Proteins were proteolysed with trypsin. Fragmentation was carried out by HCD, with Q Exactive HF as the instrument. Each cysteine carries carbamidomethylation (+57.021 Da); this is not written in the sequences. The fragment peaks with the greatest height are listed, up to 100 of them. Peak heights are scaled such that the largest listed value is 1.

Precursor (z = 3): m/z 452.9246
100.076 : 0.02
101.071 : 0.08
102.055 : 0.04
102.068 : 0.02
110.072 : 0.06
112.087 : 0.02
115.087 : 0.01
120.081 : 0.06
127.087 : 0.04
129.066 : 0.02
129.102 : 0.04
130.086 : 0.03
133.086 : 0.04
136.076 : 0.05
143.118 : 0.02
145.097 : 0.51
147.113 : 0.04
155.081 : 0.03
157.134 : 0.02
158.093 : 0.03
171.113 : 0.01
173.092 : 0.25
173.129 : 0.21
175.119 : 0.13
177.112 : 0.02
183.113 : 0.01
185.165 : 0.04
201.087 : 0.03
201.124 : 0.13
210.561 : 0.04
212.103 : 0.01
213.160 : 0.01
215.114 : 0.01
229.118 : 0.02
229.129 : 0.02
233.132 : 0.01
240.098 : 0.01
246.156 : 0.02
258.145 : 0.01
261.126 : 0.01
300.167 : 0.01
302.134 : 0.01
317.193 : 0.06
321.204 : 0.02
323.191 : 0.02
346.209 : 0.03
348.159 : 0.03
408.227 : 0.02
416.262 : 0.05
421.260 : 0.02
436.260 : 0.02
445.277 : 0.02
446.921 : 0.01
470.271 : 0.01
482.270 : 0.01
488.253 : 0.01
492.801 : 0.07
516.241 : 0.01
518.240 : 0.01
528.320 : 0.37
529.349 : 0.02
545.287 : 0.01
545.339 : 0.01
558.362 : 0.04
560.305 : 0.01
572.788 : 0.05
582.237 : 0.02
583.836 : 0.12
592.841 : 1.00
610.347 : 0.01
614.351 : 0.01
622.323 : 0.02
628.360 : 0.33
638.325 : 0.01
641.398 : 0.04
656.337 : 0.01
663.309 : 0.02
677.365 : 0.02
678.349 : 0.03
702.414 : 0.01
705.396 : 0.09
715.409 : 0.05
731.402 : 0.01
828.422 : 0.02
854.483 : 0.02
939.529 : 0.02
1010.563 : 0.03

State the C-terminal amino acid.
That is arginine (R).

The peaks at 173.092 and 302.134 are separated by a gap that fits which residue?
Measured gap 129.042 versus residue mass 129.043: a match to glutamate (E).

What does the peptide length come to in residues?
Its length is 13 residues.

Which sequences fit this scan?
{"TAEALRGELVAAR": "very strong, 99%"}

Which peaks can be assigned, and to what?
immonium E 102.055, immonium R-NH3 112.087, internal-VA-CO 143.118, a2 145.097, b2-H2O 155.081, y1-NH3 158.093, internal-VA 171.113, b2 173.092, y1 175.119, internal-LV-CO 185.165, internal-AE 201.087, internal-LV 213.160, y2-NH3 229.129, y2 246.156, y3-NH3 300.167, b3 302.134, y3 317.193, y4 416.262, y8²⁺ 436.260, precursor-H2O³⁺ 446.921, internal-EALR 470.271, y9²⁺ 492.801, y10²⁺ 528.320, y5 529.349, y11-H2O²⁺ 583.836, y11²⁺ 592.841, y12²⁺ 628.360, y7 715.409, b8 828.422, y8-NH3 854.483

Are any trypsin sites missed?
1 left uncut: after R6.